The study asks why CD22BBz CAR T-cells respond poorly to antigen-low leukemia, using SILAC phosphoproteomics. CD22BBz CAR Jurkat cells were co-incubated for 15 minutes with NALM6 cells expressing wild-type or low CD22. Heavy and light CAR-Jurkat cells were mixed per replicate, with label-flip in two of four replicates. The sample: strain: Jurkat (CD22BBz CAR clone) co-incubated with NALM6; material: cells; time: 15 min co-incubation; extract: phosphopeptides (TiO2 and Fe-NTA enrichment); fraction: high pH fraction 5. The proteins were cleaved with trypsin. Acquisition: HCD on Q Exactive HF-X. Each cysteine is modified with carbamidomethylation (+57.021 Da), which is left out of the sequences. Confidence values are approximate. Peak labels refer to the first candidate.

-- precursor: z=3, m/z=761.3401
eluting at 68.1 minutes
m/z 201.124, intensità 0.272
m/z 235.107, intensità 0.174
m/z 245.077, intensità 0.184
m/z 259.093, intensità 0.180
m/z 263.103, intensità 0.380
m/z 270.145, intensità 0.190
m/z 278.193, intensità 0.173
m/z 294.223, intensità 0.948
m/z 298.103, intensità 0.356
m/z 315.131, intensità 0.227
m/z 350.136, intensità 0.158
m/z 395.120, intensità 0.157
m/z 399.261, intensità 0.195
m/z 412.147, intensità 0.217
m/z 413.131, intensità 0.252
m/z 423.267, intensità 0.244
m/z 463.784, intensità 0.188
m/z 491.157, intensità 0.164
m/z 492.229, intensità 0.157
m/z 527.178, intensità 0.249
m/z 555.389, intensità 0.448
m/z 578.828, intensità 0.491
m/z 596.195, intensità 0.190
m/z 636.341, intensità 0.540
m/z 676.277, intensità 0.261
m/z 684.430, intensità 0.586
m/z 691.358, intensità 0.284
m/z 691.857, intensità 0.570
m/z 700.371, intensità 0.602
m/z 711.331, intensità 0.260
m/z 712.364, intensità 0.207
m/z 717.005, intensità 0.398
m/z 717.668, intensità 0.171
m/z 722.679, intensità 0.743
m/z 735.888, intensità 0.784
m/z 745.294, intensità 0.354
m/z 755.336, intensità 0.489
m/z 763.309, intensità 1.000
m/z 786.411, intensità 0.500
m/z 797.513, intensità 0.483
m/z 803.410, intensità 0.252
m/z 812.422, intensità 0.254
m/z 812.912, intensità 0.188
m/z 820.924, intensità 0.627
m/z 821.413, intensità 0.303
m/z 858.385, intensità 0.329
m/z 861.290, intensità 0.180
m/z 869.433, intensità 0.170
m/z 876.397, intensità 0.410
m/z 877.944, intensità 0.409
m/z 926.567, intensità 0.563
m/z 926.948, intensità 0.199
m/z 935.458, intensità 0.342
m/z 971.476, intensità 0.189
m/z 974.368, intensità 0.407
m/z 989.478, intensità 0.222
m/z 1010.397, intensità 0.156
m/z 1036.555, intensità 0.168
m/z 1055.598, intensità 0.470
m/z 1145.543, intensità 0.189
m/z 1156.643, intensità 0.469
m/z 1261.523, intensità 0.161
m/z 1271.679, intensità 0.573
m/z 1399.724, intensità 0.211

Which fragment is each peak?
294.22 [y2] | 423.27 [y3] | 555.39 [y4] | 278.19 [y4²⁺] | 684.43 [y5] | 797.51 [y6] | 399.26 [y6²⁺] | 926.57 [y7] | 463.78 [y7²⁺] | 1055.60 [y8] | 1156.64 [y9] | 578.83 [y9²⁺] | 1271.68 [y10] | 636.34 [y10²⁺] | 1399.72 [y11] | 700.37 [y11²⁺] | 735.89 [y12²⁺] | 786.41 [y13²⁺] | 315.13 [b3] | 691.36 [y11-H2O²⁺] | 691.86 [y11-NH3²⁺] | 820.92 [y14-H3PO4²⁺] | 877.94 [y15-H3PO4²⁺] | 935.46 [y16-H3PO4²⁺] | 298.10 [b3-NH3] | 412.15 [b4-H2O] | 413.13 [b4-NH3] | 527.18 [b5-NH3] | 755.34 [parent-H2O³⁺] | 245.08 [int. ED] | 259.09 [int. EE]

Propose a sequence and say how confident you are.
  QGEDNS(ph)TAQDTEELEK(+4)EIR(+6) (prob. 0.95)

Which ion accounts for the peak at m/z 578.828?
For m/z 578.828, the assignment is y9²⁺: the last 9 residues (TEELEKEIR), charge 2+.